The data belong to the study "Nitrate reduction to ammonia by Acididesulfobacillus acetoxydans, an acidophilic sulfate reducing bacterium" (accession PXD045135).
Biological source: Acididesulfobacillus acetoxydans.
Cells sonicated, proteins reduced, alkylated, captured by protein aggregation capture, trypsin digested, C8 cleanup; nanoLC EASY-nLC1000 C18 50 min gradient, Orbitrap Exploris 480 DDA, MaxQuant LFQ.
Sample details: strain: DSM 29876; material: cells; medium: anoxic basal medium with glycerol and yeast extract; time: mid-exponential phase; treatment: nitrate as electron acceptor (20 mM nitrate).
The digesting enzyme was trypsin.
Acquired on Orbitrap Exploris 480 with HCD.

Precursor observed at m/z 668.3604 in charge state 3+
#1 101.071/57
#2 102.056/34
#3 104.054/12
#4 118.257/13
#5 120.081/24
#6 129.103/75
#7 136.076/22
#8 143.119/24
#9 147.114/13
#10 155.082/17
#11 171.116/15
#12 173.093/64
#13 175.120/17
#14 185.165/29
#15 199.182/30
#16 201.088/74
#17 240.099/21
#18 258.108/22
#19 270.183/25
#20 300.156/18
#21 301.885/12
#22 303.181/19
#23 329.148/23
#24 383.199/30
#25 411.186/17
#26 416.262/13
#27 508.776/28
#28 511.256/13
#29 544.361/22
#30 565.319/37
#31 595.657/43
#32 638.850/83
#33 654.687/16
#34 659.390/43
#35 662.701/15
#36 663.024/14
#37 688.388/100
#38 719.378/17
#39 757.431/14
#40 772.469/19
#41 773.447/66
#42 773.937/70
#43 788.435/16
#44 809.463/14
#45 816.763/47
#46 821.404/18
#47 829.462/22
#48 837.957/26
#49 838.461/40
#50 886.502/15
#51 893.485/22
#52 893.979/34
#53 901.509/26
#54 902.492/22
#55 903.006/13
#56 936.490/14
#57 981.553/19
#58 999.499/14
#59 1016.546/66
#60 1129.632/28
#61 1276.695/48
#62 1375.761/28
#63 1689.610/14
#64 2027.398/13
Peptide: AEQEGIVFLDEIDKIAGR
Certainty: high
Elemental formula: C88H143N23O30; Calculated monoisotopic mass: 2002.0371 Da; Backbone bonds with an ion: 14 of 17; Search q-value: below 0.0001; Taxon: Acididesulfobacillus acetoxydans; Neutral mass: 2002.059 Da
Peak assignments:
- immonium Q, 101.071
- immonium E, 102.056
- immonium F, 120.081
- internal-GI-CO, 143.119
- internal-GI, 171.116
- a2, 173.093
- y1, 175.120
- b2, 201.088
- internal-GIV, 270.183
- internal-EGI, 300.156
- y3, 303.181
- b3, 329.148
- y4, 416.262
- y9++, 508.776
- y5, 544.361
- y10++, 565.319
- y11++, 638.850
- y6, 659.390
- y12++, 688.388
- y7, 772.469
- y14++, 773.447
- y15-NH3++, 829.462
- y15++, 837.957
- y15++ M+1, 838.461
- y16-NH3++, 893.485
- y16-NH3++ M+1, 893.979
- y8, 901.509
- y9-NH3, 999.499
- y9, 1016.546
- y10, 1129.632
- y11, 1276.695
- y12, 1375.761